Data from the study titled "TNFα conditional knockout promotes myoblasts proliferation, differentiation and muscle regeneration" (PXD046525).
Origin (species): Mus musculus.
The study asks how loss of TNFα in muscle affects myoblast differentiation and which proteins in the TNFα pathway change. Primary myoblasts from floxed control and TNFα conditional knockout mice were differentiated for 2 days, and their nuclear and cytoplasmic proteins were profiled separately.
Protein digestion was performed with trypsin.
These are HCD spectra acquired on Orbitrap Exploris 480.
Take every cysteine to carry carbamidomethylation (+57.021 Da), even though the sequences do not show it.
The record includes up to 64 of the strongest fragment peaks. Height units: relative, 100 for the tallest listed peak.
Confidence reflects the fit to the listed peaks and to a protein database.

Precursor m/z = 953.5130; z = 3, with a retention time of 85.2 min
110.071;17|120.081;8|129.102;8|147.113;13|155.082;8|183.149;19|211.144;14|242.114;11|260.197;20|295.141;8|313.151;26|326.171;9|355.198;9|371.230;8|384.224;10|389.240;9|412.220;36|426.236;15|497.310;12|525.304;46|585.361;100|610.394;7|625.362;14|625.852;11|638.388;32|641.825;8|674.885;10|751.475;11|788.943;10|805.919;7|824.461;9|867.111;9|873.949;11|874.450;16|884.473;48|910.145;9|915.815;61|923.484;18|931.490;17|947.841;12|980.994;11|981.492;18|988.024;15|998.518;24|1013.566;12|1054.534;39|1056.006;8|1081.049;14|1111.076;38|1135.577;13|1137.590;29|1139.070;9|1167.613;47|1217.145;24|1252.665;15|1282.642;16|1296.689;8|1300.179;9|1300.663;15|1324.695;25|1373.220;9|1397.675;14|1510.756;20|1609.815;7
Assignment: IPGSAVLIFDVHVIDFHNPSDPVEIK, 0.99
PTMs: none; Chemical formula: C133H204N32O38; Calculated monoisotopic mass: 2857.5014 Da; Protein's organism: Mus musculus; Measured neutral mass: 2857.517 Da; Residues whose order the peaks leave open: G3-S4, P19-D21, P22-V23
Assigned peaks: 110.071 H immonium, 120.081 F immonium, 129.102 y(1)-H2O, 147.113 y(1), 155.082 PG internal, 183.149 a(2), 211.144 b(2), 242.114 PGS internal, 260.197 y(2), 313.151 PGSA internal, 326.171 PVE internal, 355.198 b(4), 371.230 y(3)-H2O, 389.240 y(3), 412.220 PGSAV internal, 426.236 b(5), 497.310 a(6), 525.304 b(6), 585.361 y(5), 610.394 a(7), 638.388 b(7), 641.825 y(11)++, 674.885 b(13)++, 751.475 b(8), 788.943 b(15)++, 873.949 y(15)++, 874.450 y(15)++ 13C, 884.473 y(8), 915.815 y(25)+++, 923.484 y(16)++, 947.841 precursor-NH3+++, 980.994 y(17)++, 981.492 y(9)-NH3, 988.024 b(18)++, 998.518 y(9), 1013.566 b(10), 1054.534 y(18)++, 1111.076 y(19)++, 1135.577 y(10), 1137.590 b(21)++, 1167.613 y(20)++, 1217.145 y(21)++, 1252.665 y(22)++, 1282.642 y(11), 1300.179 b(24)++, 1324.695 y(24)++, 1373.220 y(25)++, 1397.675 y(12), 1510.756 y(13), 1609.815 y(14)